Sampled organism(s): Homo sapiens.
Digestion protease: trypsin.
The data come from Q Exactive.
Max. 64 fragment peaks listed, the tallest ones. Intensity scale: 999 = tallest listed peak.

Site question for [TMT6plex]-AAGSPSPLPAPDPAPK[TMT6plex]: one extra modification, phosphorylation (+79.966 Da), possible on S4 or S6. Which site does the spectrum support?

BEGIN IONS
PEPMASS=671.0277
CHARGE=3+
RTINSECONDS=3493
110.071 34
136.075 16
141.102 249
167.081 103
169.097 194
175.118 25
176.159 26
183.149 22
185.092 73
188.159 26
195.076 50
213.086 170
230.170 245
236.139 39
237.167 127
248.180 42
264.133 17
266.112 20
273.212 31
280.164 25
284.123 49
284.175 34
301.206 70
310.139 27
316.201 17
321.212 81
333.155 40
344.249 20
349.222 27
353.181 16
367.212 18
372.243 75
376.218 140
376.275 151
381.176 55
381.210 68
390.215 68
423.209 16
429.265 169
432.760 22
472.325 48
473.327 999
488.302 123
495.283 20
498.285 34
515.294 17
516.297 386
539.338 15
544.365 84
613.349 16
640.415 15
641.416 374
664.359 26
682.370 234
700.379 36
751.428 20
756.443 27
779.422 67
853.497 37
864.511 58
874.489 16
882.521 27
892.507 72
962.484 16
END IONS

The site is S6, that is, [TMT6plex]-AAGSPS[Phospho]PLPAPDPAPK[TMT6plex]. Agreement with b4 at 516.297 and b5 at 613.349 is found for S6 but not for S4.

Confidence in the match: 0.99
Fragment annotation:
m/z 141.102: int(PA-CO)
m/z 167.081: int(SP-H2O)
m/z 169.097: int(PA)
m/z 185.092: int(SP)
m/z 213.086: int(PD)
m/z 230.170: tag ion
m/z 237.167: y2++
m/z 273.212: a1
m/z 284.123: int(APD)
m/z 301.206: b1
m/z 310.139: int(PDP)
m/z 321.212: y4++
m/z 344.249: a2
m/z 372.243: b2
m/z 376.275: y1
m/z 381.176: int(PAPD)
m/z 429.265: b3
m/z 473.327: y2
m/z 488.302: a4
m/z 498.285: b4-H2O
m/z 516.297: b4
m/z 544.365: y3
m/z 613.349: b5
m/z 641.416: y4
m/z 682.370: b6-H3PO4
m/z 756.443: y5
m/z 779.422: b7-H3PO4
m/z 853.497: y6
m/z 892.507: b8-H3PO4